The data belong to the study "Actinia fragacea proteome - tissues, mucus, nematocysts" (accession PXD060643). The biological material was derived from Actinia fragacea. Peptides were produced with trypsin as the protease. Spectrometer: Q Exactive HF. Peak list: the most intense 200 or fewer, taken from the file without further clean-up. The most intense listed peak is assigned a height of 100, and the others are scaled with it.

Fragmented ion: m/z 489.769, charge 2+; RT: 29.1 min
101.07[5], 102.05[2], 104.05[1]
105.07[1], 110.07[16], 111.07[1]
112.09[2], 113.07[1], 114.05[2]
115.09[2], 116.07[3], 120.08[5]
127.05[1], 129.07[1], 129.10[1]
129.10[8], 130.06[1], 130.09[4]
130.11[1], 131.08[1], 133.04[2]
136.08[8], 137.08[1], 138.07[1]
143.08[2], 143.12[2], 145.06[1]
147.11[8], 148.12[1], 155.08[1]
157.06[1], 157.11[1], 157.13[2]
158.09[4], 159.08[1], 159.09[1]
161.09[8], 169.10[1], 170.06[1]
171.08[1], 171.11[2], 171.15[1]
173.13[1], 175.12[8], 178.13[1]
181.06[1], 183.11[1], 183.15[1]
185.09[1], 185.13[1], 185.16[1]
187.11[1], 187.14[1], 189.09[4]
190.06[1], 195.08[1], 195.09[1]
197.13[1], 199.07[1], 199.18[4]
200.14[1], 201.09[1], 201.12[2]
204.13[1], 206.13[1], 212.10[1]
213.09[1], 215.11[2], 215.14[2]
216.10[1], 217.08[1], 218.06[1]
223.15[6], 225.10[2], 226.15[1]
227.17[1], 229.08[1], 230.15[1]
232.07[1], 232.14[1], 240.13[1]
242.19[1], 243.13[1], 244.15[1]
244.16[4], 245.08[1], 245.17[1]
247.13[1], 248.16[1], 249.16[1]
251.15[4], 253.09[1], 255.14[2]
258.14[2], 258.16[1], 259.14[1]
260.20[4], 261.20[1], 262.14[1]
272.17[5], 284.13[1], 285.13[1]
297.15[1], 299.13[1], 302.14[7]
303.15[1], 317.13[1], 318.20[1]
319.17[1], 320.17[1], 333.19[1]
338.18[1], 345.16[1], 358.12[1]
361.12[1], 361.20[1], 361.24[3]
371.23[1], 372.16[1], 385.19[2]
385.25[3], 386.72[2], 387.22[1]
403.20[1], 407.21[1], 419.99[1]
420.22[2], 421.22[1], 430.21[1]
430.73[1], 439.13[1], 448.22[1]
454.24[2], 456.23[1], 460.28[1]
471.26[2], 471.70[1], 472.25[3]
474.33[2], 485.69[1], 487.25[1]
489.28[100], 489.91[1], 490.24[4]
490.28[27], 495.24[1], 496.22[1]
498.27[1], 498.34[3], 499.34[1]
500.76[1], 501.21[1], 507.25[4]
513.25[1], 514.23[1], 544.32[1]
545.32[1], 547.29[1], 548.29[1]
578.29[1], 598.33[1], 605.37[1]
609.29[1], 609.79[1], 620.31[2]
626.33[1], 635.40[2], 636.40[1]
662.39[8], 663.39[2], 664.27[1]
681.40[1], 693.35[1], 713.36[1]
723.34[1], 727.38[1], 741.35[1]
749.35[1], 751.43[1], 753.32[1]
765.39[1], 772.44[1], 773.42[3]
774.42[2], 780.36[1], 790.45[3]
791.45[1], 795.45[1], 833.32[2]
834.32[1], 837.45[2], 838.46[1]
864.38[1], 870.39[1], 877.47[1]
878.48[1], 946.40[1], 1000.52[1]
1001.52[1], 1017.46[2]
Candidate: TSQGMLTIK
P(correct): 99%
Mods: none; Calculated monoisotopic mass: 977.5216 Da; Explained intensity: 19%; Protein: Eukaryotic translation initiation factor 3 subunit H (LOC116293583, A0A6P8HWD1)
Assigned peaks: y1 +K 147.11 | y2 +I 260.20 | y3 +T 361.24 | y4 +L 474.33 | y5 +M 605.37 | y6 +G 662.39 | y7 +Q 790.45 | y8 +S 877.47 | b2 +TS 189.09 | y1-H2O 129.10 | y1-NH3 130.09 | y2-H2O 242.19 | y7-H2O 772.44 | y7-NH3 773.42 | y7-H2O++ 386.72 | y8-NH3++ 430.73 | b2-H2O 171.08 | b3-H2O 299.13 | a2 161.09 | internal QGM 317.13 | internal GMLT 403.20 | internal QGML 430.21 | imm. Q 101.07 | imm. M 104.05 | y1-H2O iso1 130.11 | y1 iso1 148.12 | y2 iso1 261.20 | y7-H2O++ iso1 387.22 | y6 iso1 663.39 | y7-NH3 iso1 774.42 | y7 iso1 791.45 | y8 iso1 878.48